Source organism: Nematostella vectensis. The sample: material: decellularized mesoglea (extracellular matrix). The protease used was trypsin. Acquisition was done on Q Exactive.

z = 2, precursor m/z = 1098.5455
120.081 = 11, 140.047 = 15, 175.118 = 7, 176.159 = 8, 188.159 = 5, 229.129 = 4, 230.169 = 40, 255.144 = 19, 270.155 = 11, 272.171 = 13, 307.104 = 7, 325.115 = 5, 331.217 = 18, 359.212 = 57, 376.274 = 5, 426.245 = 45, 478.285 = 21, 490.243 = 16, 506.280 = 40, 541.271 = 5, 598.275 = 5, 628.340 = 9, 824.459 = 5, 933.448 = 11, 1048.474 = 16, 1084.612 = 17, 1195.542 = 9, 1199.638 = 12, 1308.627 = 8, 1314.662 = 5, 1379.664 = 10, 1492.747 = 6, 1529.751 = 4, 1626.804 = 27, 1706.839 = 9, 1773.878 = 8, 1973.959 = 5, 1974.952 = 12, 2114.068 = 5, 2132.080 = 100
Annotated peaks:
| m/z | ion |
|---|---|
| 120.081 | imm F |
| 175.118 | y1 |
| 230.169 | cleaved tag |
| 255.144 | y2-NH3 |
| 272.171 | y2 |
| 331.217 | a1 |
| 359.212 | b1 |
| 426.245 | y4-CH4SO |
| 478.285 | a2 |
| 490.243 | y4 |
| 506.280 | b2 |
| 541.271 | y5-CH4SO |
| 824.459 | y8-CH4SO |
| 933.448 | b6 |
| 1048.474 | b7 |
| 1084.612 | y10-CH4SO |
| 1195.542 | b8 |
| 1199.638 | y11-CH4SO |
| 1308.627 | b9 |
| 1314.662 | y12-CH4SO |
| 1379.664 | b10 |
| 1492.747 | b11 |
| 1529.751 | y14-CH4SO |
| 1626.804 | y15-CH4SO |
| 1706.839 | b13 |
| 1773.878 | y16-CH4SO |
Match: [TMT6plex]-EFPSQDDFLALVDAM[Oxidation]PR
Confidence: high
Also possible: none
Modifications: a TMT 6/10/11-plex tag on the N-terminus and oxidation on M15; Formula: C95[13C]4H151N22[15N]O31S; Cleavages seen: 11 of 16; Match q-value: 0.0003; Species: Nematostella vectensis; Neutral mass: 2195.076 Da